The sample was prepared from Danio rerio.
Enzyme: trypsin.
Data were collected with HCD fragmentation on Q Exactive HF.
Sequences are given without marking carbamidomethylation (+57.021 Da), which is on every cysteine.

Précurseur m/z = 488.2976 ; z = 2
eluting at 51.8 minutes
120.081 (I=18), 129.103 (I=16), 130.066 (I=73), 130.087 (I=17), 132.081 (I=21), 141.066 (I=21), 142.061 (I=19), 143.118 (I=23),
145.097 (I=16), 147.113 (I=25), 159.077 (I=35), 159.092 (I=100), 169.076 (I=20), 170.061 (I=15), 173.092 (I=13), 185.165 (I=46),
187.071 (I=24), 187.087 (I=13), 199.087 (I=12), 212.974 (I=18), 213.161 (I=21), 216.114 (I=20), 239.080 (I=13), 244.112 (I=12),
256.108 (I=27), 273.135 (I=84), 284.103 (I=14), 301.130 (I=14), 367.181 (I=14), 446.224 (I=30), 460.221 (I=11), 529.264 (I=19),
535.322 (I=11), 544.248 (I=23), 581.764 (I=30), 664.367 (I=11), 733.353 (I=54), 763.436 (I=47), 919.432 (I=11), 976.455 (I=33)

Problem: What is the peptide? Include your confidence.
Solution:
1. IVVEFLQK	confident, 99%

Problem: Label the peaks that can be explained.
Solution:
120.081 → imm(F)
129.103 → y1-18
130.087 → y1-17
147.113 → y1
185.165 → a2
213.161 → b2
535.322 → y4
664.367 → y5
763.436 → y6

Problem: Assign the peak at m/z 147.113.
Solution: The signal at m/z 147.113 is annotated y1: the last residue (K), charge 1+.

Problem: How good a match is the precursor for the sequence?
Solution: Calculated m/z: 488.2973; error: +0.6 ppm.

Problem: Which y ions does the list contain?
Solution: y1, y4, y5 and y6.